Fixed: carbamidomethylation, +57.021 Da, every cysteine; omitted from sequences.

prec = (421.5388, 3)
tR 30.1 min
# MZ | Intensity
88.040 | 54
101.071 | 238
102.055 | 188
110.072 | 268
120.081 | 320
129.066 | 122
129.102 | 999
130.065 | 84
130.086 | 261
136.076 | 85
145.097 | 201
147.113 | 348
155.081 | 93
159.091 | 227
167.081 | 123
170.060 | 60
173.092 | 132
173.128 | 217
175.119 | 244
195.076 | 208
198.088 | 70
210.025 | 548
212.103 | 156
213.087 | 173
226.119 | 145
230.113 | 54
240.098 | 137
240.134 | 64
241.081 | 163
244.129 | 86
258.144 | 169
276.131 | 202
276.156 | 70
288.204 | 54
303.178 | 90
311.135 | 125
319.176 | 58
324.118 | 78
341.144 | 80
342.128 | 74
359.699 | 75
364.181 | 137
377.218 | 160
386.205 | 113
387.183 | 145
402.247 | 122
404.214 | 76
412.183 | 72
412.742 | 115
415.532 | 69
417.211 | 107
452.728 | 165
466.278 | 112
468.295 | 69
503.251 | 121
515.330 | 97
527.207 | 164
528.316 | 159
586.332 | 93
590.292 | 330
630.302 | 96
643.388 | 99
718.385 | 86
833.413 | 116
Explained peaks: {"129.102": "y1-H2O", "147.113": "y1", "590.292": "y4", "130.086": "y1-NH3", "101.071": "a1", "159.091": "imm(W)", "102.055": "imm(E)", "258.144": "y2-H2O", "452.728": "y7²⁺", "527.207": "b5-H2O", "241.081": "b2-NH3", "387.183": "y3-NH3", "240.098": "b2-H2O", "503.251": "y8²⁺", "833.413": "y6", "386.205": "y3-H2O", "417.211": "y6²⁺", "718.385": "y5", "341.144": "b3-H2O", "404.214": "y3", "359.699": "y5²⁺", "342.128": "b3-NH3", "412.183": "b4-H2O", "276.156": "y2", "415.532": "prec-H2O³⁺", "88.040": "imm(D)", "230.113": "a2"}
Proposed peptides:
- QETADKWQEK 99%
Monoisotopic mass: 1261.5939 Da
Error: +0.5 ppm
Bond coverage: 8 of 9
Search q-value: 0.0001
Source protein: Spectrin beta chain (Sptbn2, Q68FG2)
Location: 1996-2005
Protein's organism: Mus musculus
Observed mass: 1261.595 Da

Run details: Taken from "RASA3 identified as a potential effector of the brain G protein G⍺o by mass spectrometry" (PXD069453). The sample under study is from Mus musculus. Sample conditions: material: whole brain lysate immunoprecipitate; treatment: control IgG IP; extract: gel plug in-gel tryptic digest. The peptides come from proteins digested with trypsin. The spectra come from Q Exactive Plus, and fragmentation was by HCD.